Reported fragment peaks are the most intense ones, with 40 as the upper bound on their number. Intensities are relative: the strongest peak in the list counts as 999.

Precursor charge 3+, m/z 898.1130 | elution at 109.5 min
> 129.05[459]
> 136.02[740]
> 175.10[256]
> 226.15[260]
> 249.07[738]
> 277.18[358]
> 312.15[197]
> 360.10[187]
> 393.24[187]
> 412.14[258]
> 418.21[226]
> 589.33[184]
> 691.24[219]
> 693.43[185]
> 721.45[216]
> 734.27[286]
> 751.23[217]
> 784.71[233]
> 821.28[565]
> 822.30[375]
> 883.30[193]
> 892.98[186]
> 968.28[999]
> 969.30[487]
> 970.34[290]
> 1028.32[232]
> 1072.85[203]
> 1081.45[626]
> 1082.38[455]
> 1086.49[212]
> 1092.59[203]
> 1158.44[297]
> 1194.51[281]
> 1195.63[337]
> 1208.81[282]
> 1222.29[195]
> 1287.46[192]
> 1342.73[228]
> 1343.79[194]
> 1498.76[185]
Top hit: YLTFNDFINKELILFSNSDNER
Est. probability: 99%
Mods: none | Formula: C122H182N30O39 | Error: -0.3 ppm | Explained intensity: 61% | Cleavages seen: 10 of 21 | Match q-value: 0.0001
Fragment annotation:
  968.28 y8
  136.02 Imm-Y
  249.07 a2
  1081.45 y9
  821.28 y7
  969.30 y8 M+1
  1082.38 y9 M+1
  822.30 y7 M+1
  277.18 b2
  1158.44 y19^2
  734.27 y6
  1208.81 y20^2
  1194.51 y10
  175.10 y1
  418.21 y3
  883.30 b7-H2O
  360.10 b3-H2O
  1498.76 b12
  693.43 b11^2

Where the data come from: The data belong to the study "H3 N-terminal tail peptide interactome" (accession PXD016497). The sample under study is from Xenopus laevis. Experimental condition: material: egg extract; extract: biotinylated H3.3 N-terminal tail peptide pull-down, streptavidin beads. Digestion: trypsin. The measurements used Orbitrap Fusion as the mass spectrometer and HCD for fragmentation. Fragments were measured at unit resolution, so match them within 0.5 m/z.